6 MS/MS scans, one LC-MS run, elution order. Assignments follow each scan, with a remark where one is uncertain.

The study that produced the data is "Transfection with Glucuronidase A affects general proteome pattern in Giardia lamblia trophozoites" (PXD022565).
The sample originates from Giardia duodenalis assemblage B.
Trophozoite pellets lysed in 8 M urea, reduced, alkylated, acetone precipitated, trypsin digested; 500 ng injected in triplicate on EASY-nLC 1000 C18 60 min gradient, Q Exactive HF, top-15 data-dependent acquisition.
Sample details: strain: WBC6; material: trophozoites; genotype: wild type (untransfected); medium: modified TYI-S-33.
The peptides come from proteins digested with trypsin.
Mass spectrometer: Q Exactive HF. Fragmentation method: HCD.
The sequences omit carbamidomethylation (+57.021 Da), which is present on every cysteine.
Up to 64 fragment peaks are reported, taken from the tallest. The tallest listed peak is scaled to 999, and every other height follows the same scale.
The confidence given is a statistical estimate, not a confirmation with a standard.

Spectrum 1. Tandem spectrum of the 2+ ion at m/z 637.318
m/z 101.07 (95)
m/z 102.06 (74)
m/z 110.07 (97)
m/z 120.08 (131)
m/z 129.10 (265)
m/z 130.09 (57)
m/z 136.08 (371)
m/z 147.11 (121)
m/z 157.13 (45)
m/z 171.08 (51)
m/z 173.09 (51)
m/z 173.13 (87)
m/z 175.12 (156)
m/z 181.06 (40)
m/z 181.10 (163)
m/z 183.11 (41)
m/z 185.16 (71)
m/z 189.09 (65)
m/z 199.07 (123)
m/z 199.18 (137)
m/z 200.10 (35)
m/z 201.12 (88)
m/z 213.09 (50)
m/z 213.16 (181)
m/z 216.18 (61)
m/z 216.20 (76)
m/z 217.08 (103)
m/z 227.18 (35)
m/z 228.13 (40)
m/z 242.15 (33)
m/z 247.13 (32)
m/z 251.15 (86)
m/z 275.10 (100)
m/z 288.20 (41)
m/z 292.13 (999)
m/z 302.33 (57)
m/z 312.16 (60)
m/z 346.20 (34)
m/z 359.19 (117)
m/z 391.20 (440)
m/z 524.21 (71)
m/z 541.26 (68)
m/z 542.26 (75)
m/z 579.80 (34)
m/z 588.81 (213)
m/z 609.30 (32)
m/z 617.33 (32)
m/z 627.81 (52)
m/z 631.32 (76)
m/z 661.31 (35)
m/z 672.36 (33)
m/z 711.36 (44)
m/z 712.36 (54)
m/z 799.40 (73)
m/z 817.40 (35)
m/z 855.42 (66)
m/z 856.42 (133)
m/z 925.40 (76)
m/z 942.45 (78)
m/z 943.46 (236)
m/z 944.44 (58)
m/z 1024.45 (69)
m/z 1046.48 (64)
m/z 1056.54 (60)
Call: ESLSGSGLGSSYK via the M+2 peak
Match confidence: 0.85
Runners-up: another sequence or form (confidence 0.15)
Matched intensity: 31%
Assignments: a1 at 102.06, y1-H2O at 129.10, y1-NH3 at 130.09, immonium Y at 136.08, y1 at 147.11, a2 at 189.09, b2-H2O at 199.07, b2 at 217.08, GLG internal at 228.13, b3-H2O at 312.16, y5 at 541.26, y5 isotope at 542.26, y7 at 711.36, y7 isotope at 712.36, y9 at 855.42, y9 isotope at 856.42, y10 at 942.45, y10 isotope at 943.46, b11-H2O at 944.44

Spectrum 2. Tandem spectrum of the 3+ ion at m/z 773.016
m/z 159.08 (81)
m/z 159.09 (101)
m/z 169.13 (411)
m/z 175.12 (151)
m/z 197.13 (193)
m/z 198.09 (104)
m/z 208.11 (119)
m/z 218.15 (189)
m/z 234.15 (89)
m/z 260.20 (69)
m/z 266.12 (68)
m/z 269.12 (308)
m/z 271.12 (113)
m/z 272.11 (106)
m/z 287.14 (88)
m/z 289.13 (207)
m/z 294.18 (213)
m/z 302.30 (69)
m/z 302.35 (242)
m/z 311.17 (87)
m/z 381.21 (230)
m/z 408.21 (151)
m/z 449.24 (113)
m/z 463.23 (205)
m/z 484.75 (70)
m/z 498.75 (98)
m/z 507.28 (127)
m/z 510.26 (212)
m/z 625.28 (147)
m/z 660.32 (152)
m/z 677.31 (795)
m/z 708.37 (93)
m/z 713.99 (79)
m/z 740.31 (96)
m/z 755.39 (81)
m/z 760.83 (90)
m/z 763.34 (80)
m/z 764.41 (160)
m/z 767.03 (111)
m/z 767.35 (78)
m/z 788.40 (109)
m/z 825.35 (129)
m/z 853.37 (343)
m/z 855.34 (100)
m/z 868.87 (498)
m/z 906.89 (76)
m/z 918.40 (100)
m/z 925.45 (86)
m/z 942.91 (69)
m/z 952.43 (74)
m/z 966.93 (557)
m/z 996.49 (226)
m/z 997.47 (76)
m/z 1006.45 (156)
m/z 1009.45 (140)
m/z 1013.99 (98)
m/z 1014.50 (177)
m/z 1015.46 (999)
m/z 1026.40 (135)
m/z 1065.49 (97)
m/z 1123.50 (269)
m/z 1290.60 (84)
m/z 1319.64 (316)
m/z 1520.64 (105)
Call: ASQPPVPDRDNLGNDDDEYAK via the M+1 peak
Match confidence: 0.99
Matched intensity: 46%
Assignments: b2 at 159.08, y2 at 218.15, b3-H2O at 269.12, b3 at 287.14, PPV internal at 294.18, y3 at 381.21, b5-H2O at 463.23, y4 at 510.26, y5 at 625.28, y18 3+ at 677.31, y6 at 740.31, y7 at 855.34, y15 2+ at 868.87, y16 2+ at 918.40, y17 2+ at 966.93, y18-H2O 2+ at 1006.45, y18 2+ at 1015.46, y9 at 1026.40

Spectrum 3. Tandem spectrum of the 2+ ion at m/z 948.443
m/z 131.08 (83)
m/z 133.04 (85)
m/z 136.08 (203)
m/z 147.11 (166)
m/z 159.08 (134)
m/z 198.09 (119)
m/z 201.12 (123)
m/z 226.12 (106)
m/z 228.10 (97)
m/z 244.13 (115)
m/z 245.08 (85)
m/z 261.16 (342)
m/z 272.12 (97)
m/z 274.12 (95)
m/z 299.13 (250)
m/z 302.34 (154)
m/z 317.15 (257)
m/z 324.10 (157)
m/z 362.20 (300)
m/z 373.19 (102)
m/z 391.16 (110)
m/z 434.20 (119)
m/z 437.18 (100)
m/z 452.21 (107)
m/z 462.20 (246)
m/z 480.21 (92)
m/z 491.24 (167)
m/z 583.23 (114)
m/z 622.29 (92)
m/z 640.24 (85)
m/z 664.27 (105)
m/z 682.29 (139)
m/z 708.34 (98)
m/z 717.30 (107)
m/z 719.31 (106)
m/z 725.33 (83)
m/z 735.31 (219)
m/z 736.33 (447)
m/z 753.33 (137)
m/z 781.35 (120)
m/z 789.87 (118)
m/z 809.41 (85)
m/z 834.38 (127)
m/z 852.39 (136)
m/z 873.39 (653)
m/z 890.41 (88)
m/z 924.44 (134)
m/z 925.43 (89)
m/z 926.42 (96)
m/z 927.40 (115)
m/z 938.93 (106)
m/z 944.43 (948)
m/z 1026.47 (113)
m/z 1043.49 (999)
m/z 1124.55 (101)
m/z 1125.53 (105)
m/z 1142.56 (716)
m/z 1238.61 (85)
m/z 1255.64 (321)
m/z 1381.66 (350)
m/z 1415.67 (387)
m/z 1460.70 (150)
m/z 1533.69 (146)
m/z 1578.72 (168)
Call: ASGTYCLVVAHNMETNK via the M+1 peak
Match confidence: 0.99
Matched intensity: 82%
Assignments: a2 at 131.08, immonium C(cam) at 133.04, immonium Y at 136.08, y1 at 147.11, b2 at 159.08, b3-H2O at 198.09, y2-NH3 at 244.13, y2 at 261.16, CL internal at 274.12, b4-H2O at 299.13, b4 at 317.15, YC internal at 324.10, y3 at 362.20, CLV internal at 373.19, YCL internal at 437.18, a5 at 452.21, b5-H2O at 462.20, b5 at 480.21, y4 at 491.24, y5 at 622.29, b6 at 640.24, y12 2+ at 708.34, y6-NH3 at 719.31, a7 at 725.33, b7-H2O at 735.31, y6 at 736.33, b7 at 753.33, y13-NH3 2+ at 781.35, y13 2+ at 789.87, b8-H2O at 834.38, b8 at 852.39, y7 at 873.39, y8-H2O at 926.42, y8-NH3 at 927.40, prec-H2O 2+ at 938.93, y8 at 944.43, y9-NH3 at 1026.47, y9 at 1043.49, y10-H2O at 1124.55, y10-NH3 at 1125.53, y10 at 1142.56, y11-NH3 at 1238.61, y11 at 1255.64, y12 at 1415.67, b14 at 1533.69, y13 at 1578.72

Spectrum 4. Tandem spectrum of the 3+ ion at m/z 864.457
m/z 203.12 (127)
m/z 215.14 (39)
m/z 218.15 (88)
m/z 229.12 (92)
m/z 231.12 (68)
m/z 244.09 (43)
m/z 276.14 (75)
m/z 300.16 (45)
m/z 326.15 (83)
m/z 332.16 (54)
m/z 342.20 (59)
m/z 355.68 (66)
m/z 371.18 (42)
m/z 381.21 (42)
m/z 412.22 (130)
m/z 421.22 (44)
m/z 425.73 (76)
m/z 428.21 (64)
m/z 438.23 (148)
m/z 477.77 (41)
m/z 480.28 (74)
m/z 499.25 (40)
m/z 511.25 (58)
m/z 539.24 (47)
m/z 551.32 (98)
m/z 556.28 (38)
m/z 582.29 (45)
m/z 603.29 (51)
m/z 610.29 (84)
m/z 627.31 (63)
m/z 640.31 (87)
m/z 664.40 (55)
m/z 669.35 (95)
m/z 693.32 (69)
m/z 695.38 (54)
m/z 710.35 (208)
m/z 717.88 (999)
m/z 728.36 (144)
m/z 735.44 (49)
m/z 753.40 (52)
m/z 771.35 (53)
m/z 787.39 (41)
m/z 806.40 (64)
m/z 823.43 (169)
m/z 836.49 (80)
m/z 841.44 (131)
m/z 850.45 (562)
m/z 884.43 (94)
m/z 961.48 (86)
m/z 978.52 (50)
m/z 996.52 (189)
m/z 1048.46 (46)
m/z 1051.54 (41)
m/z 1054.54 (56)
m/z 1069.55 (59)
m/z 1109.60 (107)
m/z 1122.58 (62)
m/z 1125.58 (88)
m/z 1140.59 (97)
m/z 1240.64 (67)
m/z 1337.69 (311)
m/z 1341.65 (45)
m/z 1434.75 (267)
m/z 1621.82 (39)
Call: QAIDQATIIDAP[+15.9949]PMICTAIIGYAK via the M+1 peak
Match confidence: 0.75
Runners-up: QAIDQATIIDAPPM[+15.9949]ICTAIIGYAK via the M+1 peak (confidence 0.15)
The fragments leave the site open.
Assignments under the best match: y2 at 218.15, AID internal at 300.16, IID internal at 342.20, y3 at 381.21, b4 at 428.21, y4 at 438.23, b5-NH3 at 539.24, y5 at 551.32, b5 at 556.28, b6-NH3 at 610.29, b6 at 627.31, y6 at 664.40, y12 2+ at 669.35, b7-H2O at 710.35, b7 at 728.36, y7 at 735.44, b8-H2O at 823.43, y8 at 836.49, b8 at 841.44, y9 at 996.52, b10-H2O at 1051.54, b10 at 1069.55, y10 at 1109.60, b11-H2O at 1122.58, b11 at 1140.59, y11 at 1240.64, y12 at 1337.69

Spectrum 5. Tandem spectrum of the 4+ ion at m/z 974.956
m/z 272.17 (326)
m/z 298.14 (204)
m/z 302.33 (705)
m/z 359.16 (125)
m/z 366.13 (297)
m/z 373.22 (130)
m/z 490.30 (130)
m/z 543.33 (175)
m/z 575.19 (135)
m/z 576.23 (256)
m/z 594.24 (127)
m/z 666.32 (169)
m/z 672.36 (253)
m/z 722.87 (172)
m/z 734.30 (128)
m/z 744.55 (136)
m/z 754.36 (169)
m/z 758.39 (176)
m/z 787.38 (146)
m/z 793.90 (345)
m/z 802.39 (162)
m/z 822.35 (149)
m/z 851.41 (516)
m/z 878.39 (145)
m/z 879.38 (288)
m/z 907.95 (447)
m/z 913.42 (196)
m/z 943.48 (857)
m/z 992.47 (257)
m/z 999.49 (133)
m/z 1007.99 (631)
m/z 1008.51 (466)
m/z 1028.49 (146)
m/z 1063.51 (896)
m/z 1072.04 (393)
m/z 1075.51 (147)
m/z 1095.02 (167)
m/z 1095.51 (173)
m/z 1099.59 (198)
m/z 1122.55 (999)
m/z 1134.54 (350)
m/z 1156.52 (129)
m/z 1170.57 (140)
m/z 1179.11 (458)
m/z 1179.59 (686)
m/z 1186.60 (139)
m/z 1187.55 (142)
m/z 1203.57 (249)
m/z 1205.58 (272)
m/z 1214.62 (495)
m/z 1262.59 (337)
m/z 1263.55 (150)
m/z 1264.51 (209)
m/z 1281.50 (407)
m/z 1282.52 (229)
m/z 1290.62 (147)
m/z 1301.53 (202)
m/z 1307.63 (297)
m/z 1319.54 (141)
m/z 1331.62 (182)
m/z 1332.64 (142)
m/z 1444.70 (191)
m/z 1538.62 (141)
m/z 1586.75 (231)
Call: EVSYDLDESNEWALTQEALDAALQQCKDEGLTPR via the M+2 peak
Match confidence: 0.90
Matched intensity: 60%
Assignments: y2 at 272.17, b3-H2O at 298.14, TQE internal at 359.16, SYD internal at 366.13, y3 at 373.22, y5 at 543.33, b5-H2O at 576.23, b5 at 594.24, y11 2+ at 666.32, y6 at 672.36, y12 2+ at 722.87, y13 2+ at 758.39, y14 2+ at 793.90, b7 at 822.35, y15 2+ at 851.41, y16 2+ at 907.95, y17 2+ at 943.48, y18-NH3 2+ at 999.49, y18 2+ at 1007.99, y28 3+ at 1063.51, y19 2+ at 1072.04, y9 at 1075.51, y20 2+ at 1122.55, y21-NH3 2+ at 1170.57, y21 2+ at 1179.11, y10 at 1203.57, y22 2+ at 1214.62, b11-NH3 at 1264.51, b11 at 1281.50, y23 2+ at 1307.63, y11 at 1331.62, y12 at 1444.70, b13 at 1538.62

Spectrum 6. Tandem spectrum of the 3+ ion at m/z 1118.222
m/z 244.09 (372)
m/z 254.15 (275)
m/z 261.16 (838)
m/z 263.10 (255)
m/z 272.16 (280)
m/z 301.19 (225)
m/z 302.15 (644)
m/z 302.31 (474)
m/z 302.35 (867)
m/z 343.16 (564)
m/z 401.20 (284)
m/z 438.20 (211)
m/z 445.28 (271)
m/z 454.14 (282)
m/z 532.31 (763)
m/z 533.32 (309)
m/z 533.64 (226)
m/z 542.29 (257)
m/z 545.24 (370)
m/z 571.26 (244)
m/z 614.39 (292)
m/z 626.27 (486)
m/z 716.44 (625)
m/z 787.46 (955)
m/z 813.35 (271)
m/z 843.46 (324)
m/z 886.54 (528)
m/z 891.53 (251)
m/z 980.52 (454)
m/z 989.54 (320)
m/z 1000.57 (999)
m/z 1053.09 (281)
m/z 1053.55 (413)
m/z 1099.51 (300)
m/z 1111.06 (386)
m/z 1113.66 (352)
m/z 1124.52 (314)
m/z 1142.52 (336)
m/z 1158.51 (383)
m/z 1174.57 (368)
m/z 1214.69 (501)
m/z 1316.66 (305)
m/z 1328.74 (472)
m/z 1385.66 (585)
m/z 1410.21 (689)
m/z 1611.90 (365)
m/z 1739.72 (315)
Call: MAVQDFFFQPHYNNPWNTLNVAAISAINK via the M+2 peak
Match confidence: 0.95
Matched intensity: 53%
Assignments: QD internal at 244.09, AIS-H2O internal at 254.15, y2 at 261.16, DF internal at 263.10, AIS internal at 272.16, b3 at 302.15, VQD internal at 343.16, y4 at 445.28, y5 at 532.31, b5 at 545.24, PHYNN internal at 626.27, y7 at 716.44, y8 at 787.46, b13 2+ at 813.35, y9 at 886.54, y10 at 1000.57, y11 at 1113.66, y21-NH3 2+ at 1174.57, y12 at 1214.69, y13 at 1328.74, y15 at 1611.90